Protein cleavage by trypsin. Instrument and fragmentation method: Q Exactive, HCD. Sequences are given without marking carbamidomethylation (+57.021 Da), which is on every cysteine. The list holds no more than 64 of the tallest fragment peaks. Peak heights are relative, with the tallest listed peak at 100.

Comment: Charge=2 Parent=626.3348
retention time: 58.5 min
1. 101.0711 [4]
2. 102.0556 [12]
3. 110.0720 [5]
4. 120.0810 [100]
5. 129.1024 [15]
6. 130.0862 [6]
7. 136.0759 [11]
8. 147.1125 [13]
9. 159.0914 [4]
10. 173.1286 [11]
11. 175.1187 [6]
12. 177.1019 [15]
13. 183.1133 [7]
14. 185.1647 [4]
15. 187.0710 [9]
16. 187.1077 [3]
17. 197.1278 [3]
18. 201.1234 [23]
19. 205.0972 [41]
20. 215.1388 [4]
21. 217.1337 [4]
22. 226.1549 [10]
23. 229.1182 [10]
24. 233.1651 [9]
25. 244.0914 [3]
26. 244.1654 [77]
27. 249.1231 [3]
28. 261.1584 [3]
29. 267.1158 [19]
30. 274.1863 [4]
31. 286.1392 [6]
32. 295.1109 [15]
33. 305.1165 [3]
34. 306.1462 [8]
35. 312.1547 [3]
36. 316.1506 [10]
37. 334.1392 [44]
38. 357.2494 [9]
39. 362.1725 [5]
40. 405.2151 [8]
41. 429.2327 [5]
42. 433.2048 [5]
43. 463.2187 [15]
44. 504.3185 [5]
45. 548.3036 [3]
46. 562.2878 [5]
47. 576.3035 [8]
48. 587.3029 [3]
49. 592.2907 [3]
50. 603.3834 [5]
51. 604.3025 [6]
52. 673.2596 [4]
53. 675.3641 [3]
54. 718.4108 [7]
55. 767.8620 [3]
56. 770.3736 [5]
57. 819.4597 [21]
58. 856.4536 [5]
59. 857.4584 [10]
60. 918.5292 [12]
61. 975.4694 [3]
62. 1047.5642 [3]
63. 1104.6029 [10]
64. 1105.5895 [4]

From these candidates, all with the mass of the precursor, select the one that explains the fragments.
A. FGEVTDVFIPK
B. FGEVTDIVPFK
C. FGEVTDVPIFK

A
Per candidate, the matched b and y ions number 13 for A, 10 for B and 11 for C.

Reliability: very high
Interpreted peaks: [(120.0810, "imm(F)"), (244.1654, "y2"), (334.1392, "b3"), (205.0972, "b2"), (201.1234, "int VT"), (819.4597, "y7"), (463.2187, "int TDVF"), (129.1024, "y1-H2O"), (177.1019, "a2"), (147.1125, "y1"), (102.0556, "imm(E)"), (918.5292, "y8"), (173.1286, "int VT-CO"), (316.1506, "int VTD"), (229.1182, "int EV"), (226.1549, "y2-H2O"), (1104.6029, "y10"), (187.0710, "int GE"), (357.2494, "y3"), (233.1651, "int FI-CO"), (405.2151, "a4"), (306.1462, "a3"), (718.4108, "y6"), (183.1133, "int VT-H2O"), (286.1392, "int GEV"), (130.0862, "y1-NH3"), (504.3185, "y4"), (362.1725, "int DVF"), (603.3834, "y5"), (433.2048, "b4"), (1047.5642, "y9"), (261.1584, "int FI")]